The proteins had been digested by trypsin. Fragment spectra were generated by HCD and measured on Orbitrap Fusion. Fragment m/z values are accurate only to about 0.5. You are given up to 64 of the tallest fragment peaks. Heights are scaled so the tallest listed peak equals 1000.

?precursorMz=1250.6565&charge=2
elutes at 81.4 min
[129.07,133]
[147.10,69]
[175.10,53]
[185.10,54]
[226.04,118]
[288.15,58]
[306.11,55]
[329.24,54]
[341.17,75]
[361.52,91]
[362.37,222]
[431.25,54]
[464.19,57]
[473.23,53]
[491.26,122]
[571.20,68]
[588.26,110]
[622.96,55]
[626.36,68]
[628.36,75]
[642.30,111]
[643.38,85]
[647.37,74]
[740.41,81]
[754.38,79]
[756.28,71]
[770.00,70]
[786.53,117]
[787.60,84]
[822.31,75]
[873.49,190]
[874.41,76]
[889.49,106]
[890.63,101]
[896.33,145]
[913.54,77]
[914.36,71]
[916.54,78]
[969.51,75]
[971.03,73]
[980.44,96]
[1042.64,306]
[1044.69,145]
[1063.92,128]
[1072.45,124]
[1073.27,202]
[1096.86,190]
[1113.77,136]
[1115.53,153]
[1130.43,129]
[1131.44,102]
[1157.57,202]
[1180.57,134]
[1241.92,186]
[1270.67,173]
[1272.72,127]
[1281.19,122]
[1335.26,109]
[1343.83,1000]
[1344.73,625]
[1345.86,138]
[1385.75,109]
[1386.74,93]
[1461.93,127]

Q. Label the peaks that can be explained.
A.
y1 +K	147.10
y3 +SQ	362.37
y4 +E	491.26
y5 +P	588.26
y7 +PT	786.53
y8 +S	873.49
y10 +LE	1115.53
y12 +ID	1343.83
y16²⁺	913.54
y17²⁺ +D	971.03
b4	431.25
b8	916.54
b9 +K	1044.69
b10 +L	1157.57
b11 +I	1270.67
b12 +D	1385.75
b20²⁺	1113.77
y1-H2O	129.07
y4-H2O	473.23
y5-NH3	571.20
a6	647.37
precursor-H2O²⁺	1241.92
y8 isotope	874.41
y12 isotope	1344.73
b12 isotope	1386.74

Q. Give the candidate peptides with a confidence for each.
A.
  STIEEDLKKLIDLESPTPESQK [99%]

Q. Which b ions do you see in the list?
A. b4, b8, b9, b10, b11, b12 and b20.

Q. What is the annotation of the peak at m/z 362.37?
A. Peak m/z 362.37 -> y3: the last 3 residues (SQK), charge 1+.